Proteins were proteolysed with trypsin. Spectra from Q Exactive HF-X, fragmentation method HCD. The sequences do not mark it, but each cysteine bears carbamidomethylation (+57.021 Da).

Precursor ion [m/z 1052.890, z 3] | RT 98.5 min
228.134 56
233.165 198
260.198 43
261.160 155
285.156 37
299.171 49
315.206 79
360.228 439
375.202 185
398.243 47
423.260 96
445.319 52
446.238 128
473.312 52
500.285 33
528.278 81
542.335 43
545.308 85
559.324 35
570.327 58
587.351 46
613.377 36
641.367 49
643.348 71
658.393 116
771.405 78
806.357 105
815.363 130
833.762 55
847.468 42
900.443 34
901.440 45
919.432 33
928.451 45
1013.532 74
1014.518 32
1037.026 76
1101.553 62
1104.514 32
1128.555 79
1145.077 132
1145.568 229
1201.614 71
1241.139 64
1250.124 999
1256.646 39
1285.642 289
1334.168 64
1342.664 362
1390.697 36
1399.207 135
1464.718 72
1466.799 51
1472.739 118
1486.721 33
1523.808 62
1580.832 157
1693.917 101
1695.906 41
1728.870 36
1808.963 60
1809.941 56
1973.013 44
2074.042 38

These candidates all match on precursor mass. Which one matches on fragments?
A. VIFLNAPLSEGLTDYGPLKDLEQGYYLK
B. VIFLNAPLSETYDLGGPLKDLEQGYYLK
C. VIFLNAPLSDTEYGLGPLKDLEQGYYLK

B
Matched b and y ion counts: 24 for A, 27 for B and 24 for C.

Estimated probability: 99%
Peak annotations:
- LN internal, 228.134
- IF-CO internal, 233.165
- y2, 260.198
- IF internal, 261.160
- y4-NH3++, 285.156
- LNA internal, 299.171
- b3, 360.228
- FLN internal, 375.202
- y3, 423.260
- a4, 445.319
- FLNA internal, 446.238
- b4, 473.312
- b5-NH3, 570.327
- b5, 587.351
- b6-NH3, 641.367
- y5, 643.348
- b6, 658.393
- y6, 771.405
- y15++, 847.468
- y7, 900.443
- y8, 1013.532
- y18++, 1037.026
- y19++, 1101.553
- y9, 1128.555
- y20++, 1145.077
- y21++, 1201.614
- y22-H2O++, 1241.139
- y22++, 1250.124
- y10, 1256.646
- y23++, 1285.642
- y24-NH3++, 1334.168
- y24++, 1342.664
- y25-NH3++, 1390.697
- y25++, 1399.207
- y12, 1466.799
- y26++, 1472.739
- y13, 1523.808
- y14, 1580.832
- y15, 1693.917
- y16, 1808.963